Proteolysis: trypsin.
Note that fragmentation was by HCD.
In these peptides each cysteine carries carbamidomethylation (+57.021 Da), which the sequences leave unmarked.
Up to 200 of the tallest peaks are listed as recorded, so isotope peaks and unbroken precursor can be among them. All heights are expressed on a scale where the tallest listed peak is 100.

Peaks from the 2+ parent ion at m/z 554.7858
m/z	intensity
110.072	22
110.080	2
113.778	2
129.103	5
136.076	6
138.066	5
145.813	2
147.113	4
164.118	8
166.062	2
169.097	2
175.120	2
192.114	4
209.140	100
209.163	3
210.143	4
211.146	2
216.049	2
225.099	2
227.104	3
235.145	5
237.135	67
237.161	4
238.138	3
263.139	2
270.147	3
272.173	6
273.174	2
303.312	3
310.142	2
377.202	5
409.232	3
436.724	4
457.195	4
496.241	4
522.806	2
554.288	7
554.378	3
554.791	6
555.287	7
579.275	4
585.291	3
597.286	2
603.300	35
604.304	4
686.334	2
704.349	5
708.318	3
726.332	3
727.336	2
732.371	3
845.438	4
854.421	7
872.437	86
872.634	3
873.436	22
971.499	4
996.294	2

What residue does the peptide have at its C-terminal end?
It is lysine (K).

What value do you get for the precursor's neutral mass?
Neutral mass = 2 × (m/z − 1.00728) = 1107.557 Da.

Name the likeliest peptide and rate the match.
1. HVPATPETEK: almost certain, 99%

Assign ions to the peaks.
110.072 is immonium H; 129.103 is y1-H2O+; 147.113 is y1+; 169.097 is PA internal; 209.140 is a2+; 210.143 is a2+ iso1; 227.104 is PE internal; 237.135 is b2+; 238.138 is b2+ iso1; 270.147 is PAT internal; 377.202 is y3+; 436.724 is y8++; 457.195 is PETE internal; 496.241 is PATPE internal; 585.291 is y5-H2O+; 597.286 is PATPET internal; 603.300 is y5+; 604.304 is y5+ iso1; 686.334 is y6-H2O+; 704.349 is y6+; 732.371 is b7+; 854.421 is y8-H2O+; 872.437 is y8+; 873.436 is y8+ iso1; 971.499 is y9+

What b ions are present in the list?
b2 and b7.

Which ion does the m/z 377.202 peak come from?
The signal at m/z 377.202 is annotated y3+: the last 3 residues (TEK), charge 1+.